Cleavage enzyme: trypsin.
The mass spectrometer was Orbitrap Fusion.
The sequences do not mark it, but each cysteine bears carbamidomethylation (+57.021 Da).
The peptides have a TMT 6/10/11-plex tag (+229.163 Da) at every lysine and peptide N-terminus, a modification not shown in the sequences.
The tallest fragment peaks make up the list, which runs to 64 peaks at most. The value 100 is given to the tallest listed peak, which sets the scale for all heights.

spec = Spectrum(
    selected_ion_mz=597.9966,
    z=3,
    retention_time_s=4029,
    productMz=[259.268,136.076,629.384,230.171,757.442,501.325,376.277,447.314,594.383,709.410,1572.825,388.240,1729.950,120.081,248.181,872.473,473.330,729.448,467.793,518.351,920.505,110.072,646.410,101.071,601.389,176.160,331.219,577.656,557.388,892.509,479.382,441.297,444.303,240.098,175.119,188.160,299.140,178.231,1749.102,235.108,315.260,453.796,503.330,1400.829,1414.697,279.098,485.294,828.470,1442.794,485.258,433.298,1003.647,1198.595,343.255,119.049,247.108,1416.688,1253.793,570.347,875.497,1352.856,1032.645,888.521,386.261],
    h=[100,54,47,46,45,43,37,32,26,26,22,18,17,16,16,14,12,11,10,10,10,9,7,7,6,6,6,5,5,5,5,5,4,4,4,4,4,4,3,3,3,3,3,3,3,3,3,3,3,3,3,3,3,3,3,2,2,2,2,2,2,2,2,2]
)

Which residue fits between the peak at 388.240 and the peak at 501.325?
The spacing of 113.085 matches leucine or isoleucine (L/I), whose residue mass is 113.084.

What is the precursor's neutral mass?
Result 1790.968 Da; calc: (m/z − 1.00728) × 3.

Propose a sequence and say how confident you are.
TGLQQYYDFAK (99%)

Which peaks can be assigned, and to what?
y1 (376.277); y2 (447.314); y3 (594.383); y4 (709.410); y5 (872.473); b1 (331.219); b2 (388.240); b3 (501.325); b4 (629.384); b5 (757.442); b6 (920.505); b8 (1198.595); a3 (473.330); a4 (601.389); a5 (729.448); a6 (892.509); int YD (279.098); imm. Q (101.071); imm. F (120.081); imm. Y (136.076); tag ion (230.171)

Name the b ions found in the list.
b1, b2, b3, b4, b5, b6 and b8.